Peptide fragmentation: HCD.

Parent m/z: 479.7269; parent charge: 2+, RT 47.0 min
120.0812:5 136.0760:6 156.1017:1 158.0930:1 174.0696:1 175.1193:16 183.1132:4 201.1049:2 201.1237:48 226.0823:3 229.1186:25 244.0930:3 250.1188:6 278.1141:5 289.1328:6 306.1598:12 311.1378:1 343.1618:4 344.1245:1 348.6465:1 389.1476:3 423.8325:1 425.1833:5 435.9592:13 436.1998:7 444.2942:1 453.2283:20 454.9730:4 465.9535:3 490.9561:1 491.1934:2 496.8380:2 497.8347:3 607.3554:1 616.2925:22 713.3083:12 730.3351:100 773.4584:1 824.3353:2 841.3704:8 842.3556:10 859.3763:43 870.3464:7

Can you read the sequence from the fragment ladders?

Neutral precursor mass: 957.439 Da, from m/z 479.7269 at charge 2+.

y ladder, read from the C-terminal end, beginning with water plus a proton (19.018):
y1 175.1193: +156.1015 = R
y2 306.1598: +131.0405 = M
y3 453.2283: +147.0685 = F
y4 616.2925: +163.0642 = Y
y5 730.3351: +114.0426 = N
y6 859.3763: +129.0412 = E
The whole peptide (MH+) lies 99.07 above the last y ion, matching V

b fragments, read from the N-terminus, starting with one proton (1.007):
b2 229.1186: +228.1113 = perhaps D + L/I, or E + V, or M + P (order unknown)
b3 343.1618: +114.0432 = N

Peptide: VENYFMR | calculated mass: 957.438 Da.

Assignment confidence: 99%
Assignments:
120.0812,immonium F
136.0760,immonium Y
158.0930,y1-NH3
175.1193,y1
201.1237,a2
226.0823,internal EN-H2O
229.1186,b2
244.0930,internal EN
250.1188,internal NY-CO
278.1141,internal NY
289.1328,y2-NH3
306.1598,y2
311.1378,internal YF
343.1618,b3
425.1833,internal NYF
436.1998,y3-NH3
453.2283,y3
616.2925,y4
713.3083,y5-NH3
730.3351,y5
841.3704,y6-H2O
842.3556,y6-NH3
859.3763,y6